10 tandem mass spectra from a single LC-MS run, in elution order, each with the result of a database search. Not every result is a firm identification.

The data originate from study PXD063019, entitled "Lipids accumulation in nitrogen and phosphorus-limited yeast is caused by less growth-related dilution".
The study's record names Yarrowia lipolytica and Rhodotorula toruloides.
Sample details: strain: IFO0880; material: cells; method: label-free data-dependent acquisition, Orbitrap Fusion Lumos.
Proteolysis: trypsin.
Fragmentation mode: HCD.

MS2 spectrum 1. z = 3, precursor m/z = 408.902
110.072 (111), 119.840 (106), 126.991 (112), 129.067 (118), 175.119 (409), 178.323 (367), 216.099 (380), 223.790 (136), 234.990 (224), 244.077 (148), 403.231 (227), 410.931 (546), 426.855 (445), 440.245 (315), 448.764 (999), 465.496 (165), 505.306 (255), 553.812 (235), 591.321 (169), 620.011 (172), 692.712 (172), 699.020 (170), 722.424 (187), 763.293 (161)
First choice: not identified

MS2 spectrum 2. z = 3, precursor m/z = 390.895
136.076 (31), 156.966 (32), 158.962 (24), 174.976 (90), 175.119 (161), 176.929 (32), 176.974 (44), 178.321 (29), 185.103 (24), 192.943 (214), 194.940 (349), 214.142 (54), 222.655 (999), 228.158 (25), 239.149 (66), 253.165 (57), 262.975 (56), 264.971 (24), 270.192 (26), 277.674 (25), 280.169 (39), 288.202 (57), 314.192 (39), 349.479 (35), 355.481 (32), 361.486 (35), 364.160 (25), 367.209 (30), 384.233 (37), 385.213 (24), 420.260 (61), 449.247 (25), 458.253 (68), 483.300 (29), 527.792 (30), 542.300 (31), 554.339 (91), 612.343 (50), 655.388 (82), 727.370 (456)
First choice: VRQVEDLRR (prob. 0.95)
Formula: C48H87N19O15
Calculated monoisotopic mass: 1169.6629 Da
Share of listed intensity explained: 60%
Backbone bonds with an ion: 6 of 8
From protein: ATP-dependent RNA helicase (FGENESH: predicted gene_1.321, A0A0K3C7L1)
Annotation:
222.66: y3²⁺
727.37: b6
175.12: y1
458.25: y7²⁺
239.15: b2-NH3
214.14: y3-NH3²⁺
612.34: b5
280.17: y4²⁺
314.19: y2-NH3
384.23: b3
542.30: y4-NH3
527.79: y8-NH3²⁺
367.21: b3-NH3
483.30: b4
270.19: internal LR
449.25: y7-H2O²⁺
385.21: p-NH3³⁺

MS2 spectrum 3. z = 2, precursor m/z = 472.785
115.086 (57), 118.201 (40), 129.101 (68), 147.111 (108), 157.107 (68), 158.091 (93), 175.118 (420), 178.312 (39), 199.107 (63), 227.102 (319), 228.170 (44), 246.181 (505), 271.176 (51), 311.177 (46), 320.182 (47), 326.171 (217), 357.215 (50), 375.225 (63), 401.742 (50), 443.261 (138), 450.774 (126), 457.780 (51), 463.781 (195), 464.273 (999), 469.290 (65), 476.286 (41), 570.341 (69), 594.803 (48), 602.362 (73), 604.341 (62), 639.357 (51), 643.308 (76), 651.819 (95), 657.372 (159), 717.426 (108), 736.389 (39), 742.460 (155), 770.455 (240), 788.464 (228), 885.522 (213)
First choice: RAIQTSLR (prob. 0.99)
Formula: C39H73N15O12
Calculated monoisotopic mass: 943.5563 Da
Share of listed intensity explained: 55%
Backbone bonds with an ion: 7 of 7
Annotation:
464.27: p-NH3²⁺
175.12: y1
770.46: b7
788.46: y7
463.78: p-H2O²⁺
657.37: b6
742.46: a7
717.43: y6
158.09: y1-NH3
570.34: b5
157.11: y1-H2O
469.29: b4
604.34: y5
271.18: y2-NH3
639.36: b6-H2O
320.18: b6-H2O²⁺
476.29: y4

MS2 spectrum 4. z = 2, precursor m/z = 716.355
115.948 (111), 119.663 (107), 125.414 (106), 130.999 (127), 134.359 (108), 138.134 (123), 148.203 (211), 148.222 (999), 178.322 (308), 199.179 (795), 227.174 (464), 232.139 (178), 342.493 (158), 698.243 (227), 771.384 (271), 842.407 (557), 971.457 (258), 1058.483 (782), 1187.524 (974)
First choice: no confident match

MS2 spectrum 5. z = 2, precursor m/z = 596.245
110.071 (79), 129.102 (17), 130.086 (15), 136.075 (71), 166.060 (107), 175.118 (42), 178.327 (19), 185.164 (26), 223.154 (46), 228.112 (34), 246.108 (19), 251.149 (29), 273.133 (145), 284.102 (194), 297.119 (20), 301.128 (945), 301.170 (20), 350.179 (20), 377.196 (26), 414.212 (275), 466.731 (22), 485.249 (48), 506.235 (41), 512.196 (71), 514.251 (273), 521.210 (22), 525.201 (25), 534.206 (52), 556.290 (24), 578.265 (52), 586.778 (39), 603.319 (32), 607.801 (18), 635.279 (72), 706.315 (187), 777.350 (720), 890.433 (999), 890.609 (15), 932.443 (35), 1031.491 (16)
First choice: not identified
Part of the spectrum fits: YHIAAEEMAR, 2+, precursor 595.78. Ions: y1 175.12, b2 301.13, y3 377.20, b3 414.21, b4 485.25, b5 556.29, y5 635.28, y6 706.32

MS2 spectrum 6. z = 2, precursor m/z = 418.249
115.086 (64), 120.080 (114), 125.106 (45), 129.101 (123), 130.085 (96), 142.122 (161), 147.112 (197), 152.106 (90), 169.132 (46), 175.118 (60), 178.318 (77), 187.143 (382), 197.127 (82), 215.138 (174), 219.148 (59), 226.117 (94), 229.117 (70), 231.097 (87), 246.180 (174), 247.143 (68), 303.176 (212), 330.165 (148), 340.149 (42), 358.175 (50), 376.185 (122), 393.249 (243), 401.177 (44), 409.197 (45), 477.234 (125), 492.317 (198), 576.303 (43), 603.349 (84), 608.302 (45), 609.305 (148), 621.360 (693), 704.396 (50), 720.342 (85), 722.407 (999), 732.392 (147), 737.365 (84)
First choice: LTEVFVK (prob. 0.99)
Formula: C40H66N8O11
Calculated monoisotopic mass: 834.4851 Da
Share of listed intensity explained: 74%
Backbone bonds with an ion: 6 of 6
Annotation:
722.41: y6
621.36: y5
187.14: a2
393.25: y3
492.32: y4
147.11: y1
246.18: y2
215.14: b2
330.17: internal TEV
477.23: internal TEVF
129.10: y1-H2O
376.19: internal EVF
120.08: Imm-F
130.09: y1-NH3
231.10: internal TE
603.35: y5-H2O
197.13: b2-H2O
229.12: internal EV
247.14: internal VF
219.15: internal VF-CO
704.40: y6-H2O
358.18: internal EVF-H2O

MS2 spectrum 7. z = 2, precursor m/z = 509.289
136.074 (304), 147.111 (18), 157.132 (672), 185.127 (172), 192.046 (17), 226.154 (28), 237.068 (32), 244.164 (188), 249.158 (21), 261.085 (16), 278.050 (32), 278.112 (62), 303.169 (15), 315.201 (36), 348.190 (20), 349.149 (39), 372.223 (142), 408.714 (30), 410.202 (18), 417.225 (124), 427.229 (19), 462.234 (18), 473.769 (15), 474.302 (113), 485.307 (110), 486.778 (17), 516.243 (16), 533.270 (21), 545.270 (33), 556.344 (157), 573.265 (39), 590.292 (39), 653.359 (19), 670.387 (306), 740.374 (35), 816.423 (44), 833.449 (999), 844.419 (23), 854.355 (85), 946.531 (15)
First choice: unknown

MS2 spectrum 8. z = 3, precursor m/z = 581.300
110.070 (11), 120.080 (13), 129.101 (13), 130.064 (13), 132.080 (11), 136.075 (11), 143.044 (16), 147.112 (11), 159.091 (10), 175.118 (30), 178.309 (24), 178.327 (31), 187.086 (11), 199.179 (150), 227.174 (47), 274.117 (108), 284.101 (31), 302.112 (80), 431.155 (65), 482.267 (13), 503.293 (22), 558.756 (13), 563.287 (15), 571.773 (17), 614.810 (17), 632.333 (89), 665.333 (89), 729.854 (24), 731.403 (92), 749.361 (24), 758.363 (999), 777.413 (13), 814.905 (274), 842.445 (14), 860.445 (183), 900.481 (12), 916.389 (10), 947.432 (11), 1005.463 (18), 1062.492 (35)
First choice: ILGETALQVEEC[Nethylmaleimide]RR (prob. 0.90)
Formula: C73H124N22O25S
Calculated monoisotopic mass: 1740.8829 Da
Share of listed intensity explained: 62%
Backbone bonds with an ion: 6 of 13
Annotation:
758.36: y12²⁺
814.91: y13²⁺
199.18: a2
665.33: y10²⁺
227.17: b2
175.12: y1
729.85: y11²⁺
749.36: y12-H2O²⁺
614.81: y9²⁺
Probably co-isolated: DWEVENTLR, 2+, precursor 581.28. Ions: b2 302.11, b3 431.16, y4 503.29, y5 632.33, y6 731.40, y7 860.45

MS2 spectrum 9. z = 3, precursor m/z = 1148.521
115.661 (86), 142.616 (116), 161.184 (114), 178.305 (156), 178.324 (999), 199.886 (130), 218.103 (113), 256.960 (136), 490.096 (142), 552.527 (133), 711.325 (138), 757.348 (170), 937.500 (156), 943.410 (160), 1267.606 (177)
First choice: ARGDEEVGESSVDLSQETDATSQDLGASFSDLK (prob. 0.60)
Annotation:
1267.61: y12
757.35: b7
943.41: b9
937.50: y9

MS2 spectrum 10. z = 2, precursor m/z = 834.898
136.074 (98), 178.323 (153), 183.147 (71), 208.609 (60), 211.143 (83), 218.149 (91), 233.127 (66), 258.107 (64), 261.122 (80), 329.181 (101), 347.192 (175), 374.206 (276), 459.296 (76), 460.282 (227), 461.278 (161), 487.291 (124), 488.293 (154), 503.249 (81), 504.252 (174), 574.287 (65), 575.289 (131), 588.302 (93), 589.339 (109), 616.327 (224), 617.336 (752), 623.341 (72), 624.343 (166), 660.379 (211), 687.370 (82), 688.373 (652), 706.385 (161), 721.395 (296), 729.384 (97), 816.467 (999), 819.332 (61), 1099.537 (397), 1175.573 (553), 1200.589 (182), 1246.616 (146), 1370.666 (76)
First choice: TSSFAPYQWEDPLK (prob. 0.60)
Annotation:
1175.57: y9
1246.62: y10
136.07: Imm-Y
258.11: b3-H2O